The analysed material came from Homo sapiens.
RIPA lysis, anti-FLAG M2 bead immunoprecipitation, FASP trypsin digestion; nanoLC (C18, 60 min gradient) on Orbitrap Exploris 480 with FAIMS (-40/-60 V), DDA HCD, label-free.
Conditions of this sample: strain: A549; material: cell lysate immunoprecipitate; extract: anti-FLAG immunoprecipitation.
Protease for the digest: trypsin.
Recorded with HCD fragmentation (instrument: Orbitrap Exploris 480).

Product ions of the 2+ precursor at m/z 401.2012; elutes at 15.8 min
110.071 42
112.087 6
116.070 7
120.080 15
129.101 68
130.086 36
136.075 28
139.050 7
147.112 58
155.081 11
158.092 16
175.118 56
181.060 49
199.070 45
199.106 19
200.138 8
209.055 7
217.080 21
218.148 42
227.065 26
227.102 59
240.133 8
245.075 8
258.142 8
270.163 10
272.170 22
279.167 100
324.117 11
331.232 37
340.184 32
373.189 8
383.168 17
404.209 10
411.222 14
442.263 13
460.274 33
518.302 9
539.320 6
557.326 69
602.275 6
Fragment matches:
y1 +K	147.11
y2 +A	218.15
y3 +L	331.23
y4 +E	460.27
y5 +P	557.33
y5(2+)	279.17
b2 +ED	245.08
y1-H2O	129.10
y1-NH3	130.09
y2-H2O	200.14
y4-H2O	442.26
y5-H2O	539.32
y5-H2O(2+)	270.16
b2-H2O	227.07
b3-H2O	324.12
a2	217.08
int PE-CO	199.11
int PE	227.10
int PEL	340.18
int PELA	411.22
Call: EDPELAK, probability 0.99
Modifications: none
Molecular formula: C34H56N8O14
Calculated mass: 800.3916 Da
Mass error: -4.7 ppm
Share of listed intensity explained: 64%
Bond coverage: 5 of 6
From protein: E3 ubiquitin-protein ligase TRIP12 (TRIP12, Q14669)
Protein's organism: Homo sapiens
Precursor neutral mass: 800.388 Da
Order not shown by the fragments: E1-D2